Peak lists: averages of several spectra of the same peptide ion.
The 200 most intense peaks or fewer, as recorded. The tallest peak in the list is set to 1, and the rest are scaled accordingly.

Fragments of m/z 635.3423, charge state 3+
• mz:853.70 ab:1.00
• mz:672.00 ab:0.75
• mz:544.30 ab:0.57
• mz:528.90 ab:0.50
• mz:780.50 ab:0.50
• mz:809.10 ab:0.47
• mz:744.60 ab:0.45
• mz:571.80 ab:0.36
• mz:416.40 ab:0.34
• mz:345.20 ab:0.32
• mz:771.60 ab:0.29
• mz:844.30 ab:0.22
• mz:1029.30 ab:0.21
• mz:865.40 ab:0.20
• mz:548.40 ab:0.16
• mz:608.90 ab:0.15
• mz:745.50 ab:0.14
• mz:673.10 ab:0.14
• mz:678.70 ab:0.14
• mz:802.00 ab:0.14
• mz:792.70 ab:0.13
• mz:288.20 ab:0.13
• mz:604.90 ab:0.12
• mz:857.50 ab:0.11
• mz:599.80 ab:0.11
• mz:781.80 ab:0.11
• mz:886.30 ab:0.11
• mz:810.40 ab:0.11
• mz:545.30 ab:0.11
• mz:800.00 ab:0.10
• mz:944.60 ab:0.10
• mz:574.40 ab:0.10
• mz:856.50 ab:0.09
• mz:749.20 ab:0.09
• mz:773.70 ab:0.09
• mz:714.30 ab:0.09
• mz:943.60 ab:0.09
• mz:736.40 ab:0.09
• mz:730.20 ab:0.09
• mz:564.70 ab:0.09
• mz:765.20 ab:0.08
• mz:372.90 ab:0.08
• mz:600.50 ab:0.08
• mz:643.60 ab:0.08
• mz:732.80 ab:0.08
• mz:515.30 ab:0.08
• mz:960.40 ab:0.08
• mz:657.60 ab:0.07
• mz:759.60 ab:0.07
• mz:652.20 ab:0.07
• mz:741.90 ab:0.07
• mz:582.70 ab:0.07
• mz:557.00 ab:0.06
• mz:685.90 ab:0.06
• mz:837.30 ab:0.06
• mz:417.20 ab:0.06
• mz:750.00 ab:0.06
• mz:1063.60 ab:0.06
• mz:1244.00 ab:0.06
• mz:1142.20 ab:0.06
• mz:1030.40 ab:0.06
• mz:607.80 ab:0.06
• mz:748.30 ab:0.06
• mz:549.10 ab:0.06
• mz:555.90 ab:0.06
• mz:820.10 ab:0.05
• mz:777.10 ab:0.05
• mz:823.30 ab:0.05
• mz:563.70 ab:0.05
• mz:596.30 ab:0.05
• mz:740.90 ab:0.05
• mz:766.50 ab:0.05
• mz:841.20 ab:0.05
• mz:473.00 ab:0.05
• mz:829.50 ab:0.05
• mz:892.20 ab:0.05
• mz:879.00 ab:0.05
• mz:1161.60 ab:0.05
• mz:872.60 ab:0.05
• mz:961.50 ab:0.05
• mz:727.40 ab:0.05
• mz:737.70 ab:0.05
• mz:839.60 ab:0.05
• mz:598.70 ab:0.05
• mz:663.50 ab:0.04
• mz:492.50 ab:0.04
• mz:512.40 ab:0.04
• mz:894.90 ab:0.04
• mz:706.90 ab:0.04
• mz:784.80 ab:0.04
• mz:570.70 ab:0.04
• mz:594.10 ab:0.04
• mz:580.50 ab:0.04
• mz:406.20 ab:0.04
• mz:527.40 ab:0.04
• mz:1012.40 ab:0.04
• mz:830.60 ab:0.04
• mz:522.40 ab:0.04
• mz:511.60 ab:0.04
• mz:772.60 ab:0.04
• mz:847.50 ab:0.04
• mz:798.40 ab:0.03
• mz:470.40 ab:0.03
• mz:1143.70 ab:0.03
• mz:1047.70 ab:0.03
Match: VVSFDPDSLSITVQAGIR, 99%
Chemical formula: C84H138N22O28
Bonds covered: 13 of 17
Peak annotations: 853.70 y16^2; 672.00 b13-H2O^2; 544.30 y5; 780.50 b15^2; 809.10 b16^2; 744.60 y7 or b14^2; 571.80 b11-H2O^2; 416.40 y4; 345.20 y3; 771.60 b15-H2O^2; 865.40 b17^2; 548.40 b5; 678.70 y13^2; 288.20 y2; 857.50 y8; 810.40 y15^2; 545.30 y5 isotope; 800.00 b16-H2O^2; 944.60 y9; 856.50 b17-H2O^2; 736.40 y14^2; 372.90 y7^2; 960.40 b9; 417.20 y4 isotope; 961.50 b9 isotope; 847.50 b8

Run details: Source organism: Schizosaccharomyces pombe. Fragmentation method: CID. Fragment tolerance: 0.5 m/z.